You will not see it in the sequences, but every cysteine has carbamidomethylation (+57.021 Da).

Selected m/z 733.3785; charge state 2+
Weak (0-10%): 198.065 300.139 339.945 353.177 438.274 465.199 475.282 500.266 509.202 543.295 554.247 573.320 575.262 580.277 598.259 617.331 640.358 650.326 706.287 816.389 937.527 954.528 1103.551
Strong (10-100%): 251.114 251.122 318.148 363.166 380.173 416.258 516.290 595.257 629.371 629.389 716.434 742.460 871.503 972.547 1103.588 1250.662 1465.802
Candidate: SQFMTEIINNIR, 0.99
Precursor mass error: +2.0 ppm | Explained intensity: 68% | Bonds covered: 7 of 11 | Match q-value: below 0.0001 | Residues the ladder does not order: S1-Q2, N9-R12
Annotated peaks: y_8 = 972.547, y_7 = 871.503, y_5 = 629.371, y_10 = 1250.662, y_9 = 1103.588, y_6 = 742.460, b_3 = 363.166, y_4 = 516.290, b_5 = 595.257, b_6-H2O = 706.287, y_8-H2O = 954.528, y_9-H2O++ = 543.295

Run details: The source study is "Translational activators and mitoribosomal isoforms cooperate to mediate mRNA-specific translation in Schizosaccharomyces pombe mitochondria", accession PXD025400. Source species: Schizosaccharomyces pombe 927. Recorded for this sample: material: mitochondria; extract: anti-cMyc immunoprecipitate. Digestion protease: trypsin. Recorded on timsTOF Pro.